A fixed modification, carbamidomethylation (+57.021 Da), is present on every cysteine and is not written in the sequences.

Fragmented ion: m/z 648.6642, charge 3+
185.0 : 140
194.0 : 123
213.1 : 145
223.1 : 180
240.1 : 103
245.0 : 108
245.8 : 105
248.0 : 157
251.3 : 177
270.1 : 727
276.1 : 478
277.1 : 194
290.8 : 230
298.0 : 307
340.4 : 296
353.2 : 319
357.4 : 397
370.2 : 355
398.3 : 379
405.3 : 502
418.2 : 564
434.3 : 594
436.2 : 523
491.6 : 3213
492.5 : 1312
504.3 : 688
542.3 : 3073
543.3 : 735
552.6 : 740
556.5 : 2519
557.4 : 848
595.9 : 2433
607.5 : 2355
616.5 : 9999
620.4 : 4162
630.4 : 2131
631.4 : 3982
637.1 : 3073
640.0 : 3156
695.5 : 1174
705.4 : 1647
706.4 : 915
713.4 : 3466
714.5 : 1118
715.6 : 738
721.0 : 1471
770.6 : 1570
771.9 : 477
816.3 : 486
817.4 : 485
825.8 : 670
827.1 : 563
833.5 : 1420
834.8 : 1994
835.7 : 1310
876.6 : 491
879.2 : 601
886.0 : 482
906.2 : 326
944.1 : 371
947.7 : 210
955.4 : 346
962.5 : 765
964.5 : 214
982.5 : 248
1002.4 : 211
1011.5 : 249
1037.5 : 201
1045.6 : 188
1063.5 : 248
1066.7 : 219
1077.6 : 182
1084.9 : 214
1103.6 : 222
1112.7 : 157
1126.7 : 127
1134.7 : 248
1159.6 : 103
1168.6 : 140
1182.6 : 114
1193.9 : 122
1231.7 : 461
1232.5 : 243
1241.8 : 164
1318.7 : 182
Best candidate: RKLEVSPGDEQSNVETR 0.99
Modifications: none
Elemental formula: C79H134N26O31
Error: -0.0 ppm
Explained intensity: 54%
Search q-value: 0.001
From protein: Guanine nucleotide-binding protein-like 3 (Gnl3, Q8CI11)
Species: Mus musculus
Residues whose order the peaks leave open: R1-L3, E4-S6, S12-N13, T16-R17
Ion assignments:
276.1	y(2)
353.2	y(6)++
357.4	b(6)++
370.2	a(3)
398.3	b(3)
405.3	y(3)
434.3	b(8)++
491.6	b(9)++
504.3	y(4)
556.5	b(10)++
607.5	y(11)-H2O++
616.5	y(11)++
620.4	b(11)++
695.5	b(6)-H2O
705.4	y(6)
706.4	y(6) isotope
713.4	b(6)
714.5	b(6) isotope
721.0	b(13)++
770.6	b(14)++
833.5	y(7)
834.8	b(15)++
962.5	y(8)
982.5	b(9)
1077.6	y(9)
1134.7	y(10)
1231.7	y(11)

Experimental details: The sample analysed here came from Mus musculus. The study asks which proteins lie close to the filamin-C (FLNc) Ig-like domains 18-21, including its unique insert, in contracting mouse myotubes, using quantitative BioID. SILAC-labelled C2 myotubes expressing BirA* alone, BirA*-FLNc d18-21 with biotin, or BirA*-FLNc d18-21 without biotin were mixed 1:1:1 before streptavidin pull-down. The sample: strain: C2; material: myotubes; treatment: electrical pulse stimulation 4 h; time: differentiation day 4; extract: streptavidin pull-down of biotinylated proteins; mixed conditions: BirA* control, BirA*-FLNc d18-21 with biotin, BirA*-FLNc d18-21 without biotin. enzyme=trypsin. Instrument = LTQ Orbitrap Elite. Fragment tolerance: 0.5 m/z.